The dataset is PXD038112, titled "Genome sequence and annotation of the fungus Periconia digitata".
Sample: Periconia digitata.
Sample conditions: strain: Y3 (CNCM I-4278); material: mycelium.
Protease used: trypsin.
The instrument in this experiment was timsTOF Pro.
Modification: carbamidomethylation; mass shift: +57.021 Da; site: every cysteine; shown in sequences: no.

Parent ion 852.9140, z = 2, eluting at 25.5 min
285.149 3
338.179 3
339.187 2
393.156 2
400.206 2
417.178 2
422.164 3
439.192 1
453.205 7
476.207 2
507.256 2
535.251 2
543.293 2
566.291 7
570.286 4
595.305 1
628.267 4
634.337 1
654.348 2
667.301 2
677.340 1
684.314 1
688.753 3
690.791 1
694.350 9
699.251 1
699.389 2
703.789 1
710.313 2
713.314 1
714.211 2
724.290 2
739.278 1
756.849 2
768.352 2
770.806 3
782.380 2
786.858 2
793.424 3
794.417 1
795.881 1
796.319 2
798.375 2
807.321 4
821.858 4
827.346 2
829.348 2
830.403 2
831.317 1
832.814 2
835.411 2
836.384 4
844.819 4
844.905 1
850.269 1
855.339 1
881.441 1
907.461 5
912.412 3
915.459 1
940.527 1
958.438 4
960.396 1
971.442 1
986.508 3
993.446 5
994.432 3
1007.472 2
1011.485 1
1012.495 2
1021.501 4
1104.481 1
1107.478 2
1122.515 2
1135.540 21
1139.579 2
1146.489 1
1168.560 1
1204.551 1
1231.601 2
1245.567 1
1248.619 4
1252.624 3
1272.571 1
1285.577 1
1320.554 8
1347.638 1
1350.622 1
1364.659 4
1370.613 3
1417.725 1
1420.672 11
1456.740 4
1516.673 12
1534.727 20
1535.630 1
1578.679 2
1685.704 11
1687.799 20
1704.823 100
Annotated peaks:
y2+	338.18
y3+	453.21
y4+	566.29
y5+	694.35
y6+	793.42
y7+	907.46
y8+	1021.50
y9+	1135.54
y10+	1248.62
y12+	1420.67
y13+	1534.73
b6+	570.29
b8+	798.38
b9+	912.41
b10+	1011.49
b12+	1252.62
y10-NH3+	1231.60
b5-H2O+	439.19
b7-NH3+	667.30
b11-NH3+	1122.52
b13-NH3+	1350.62
prec+	1704.82
Hits:
- GINGDINNNVQLDYR [99%]
Modifications: none
Formula: C71H113N23O26
Mass error: -5.4 ppm
Intensity explained: 52%
Cleavages seen: 11 of 14
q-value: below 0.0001
Source protein: chitin synthase (PDIGIT_LOCUS7115, A0A9W4UFR0)
Organism: Periconia digitata
Measured neutral mass: 1703.813 Da